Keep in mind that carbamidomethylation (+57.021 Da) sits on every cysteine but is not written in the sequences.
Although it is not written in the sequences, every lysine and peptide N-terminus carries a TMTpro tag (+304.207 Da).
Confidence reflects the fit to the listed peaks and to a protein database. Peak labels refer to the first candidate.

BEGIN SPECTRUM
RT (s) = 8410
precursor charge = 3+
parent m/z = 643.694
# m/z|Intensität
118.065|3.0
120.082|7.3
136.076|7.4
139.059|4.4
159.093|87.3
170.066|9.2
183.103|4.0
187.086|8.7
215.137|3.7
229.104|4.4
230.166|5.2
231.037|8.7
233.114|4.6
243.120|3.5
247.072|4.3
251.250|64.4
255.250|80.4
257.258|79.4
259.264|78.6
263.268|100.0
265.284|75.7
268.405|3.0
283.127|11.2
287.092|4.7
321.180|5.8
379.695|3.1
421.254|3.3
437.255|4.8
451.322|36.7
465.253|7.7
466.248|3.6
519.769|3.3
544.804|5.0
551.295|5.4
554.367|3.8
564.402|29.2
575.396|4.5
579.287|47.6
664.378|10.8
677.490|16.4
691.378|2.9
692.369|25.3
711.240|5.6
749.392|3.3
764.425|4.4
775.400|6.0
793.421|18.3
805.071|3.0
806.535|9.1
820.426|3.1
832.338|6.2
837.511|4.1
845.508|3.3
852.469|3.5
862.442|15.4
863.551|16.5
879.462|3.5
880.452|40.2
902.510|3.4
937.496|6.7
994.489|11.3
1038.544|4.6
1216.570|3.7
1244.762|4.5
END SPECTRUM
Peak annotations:
451.32: y1 +K
564.40: y2 +L
677.49: y3 +L
806.54: y4 +E
863.55: y5 +G
465.25: b1 +C
579.29: b2 +N
692.37: b3 +L
793.42: b4 +T
880.45: b5 +S
775.40: b4-H2O
862.44: b5-H2O
437.26: a1
551.30: a2
664.38: a3
159.09: imm(W)
First choice: CNLTSWGELLK [secure, 99%]
Elemental formula: C74[13C]14H143N17[15N]4O24S
Cleavages seen: 10 of 10
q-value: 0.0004
Neutral mass: 1928.060 Da
Stretches of unproven order: none

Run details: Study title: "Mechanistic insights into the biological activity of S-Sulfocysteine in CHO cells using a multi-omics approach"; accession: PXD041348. The sample was prepared from Cricetulus griseus. The sample: run type: fraction series; strain: CHO-K1 GS; material: cells; extract: tryptic peptides, high pH reversed-phase fraction; fraction: fraction 4. Proteins were subjected to digestion with trypsin. Source instrument: timsTOF Pro.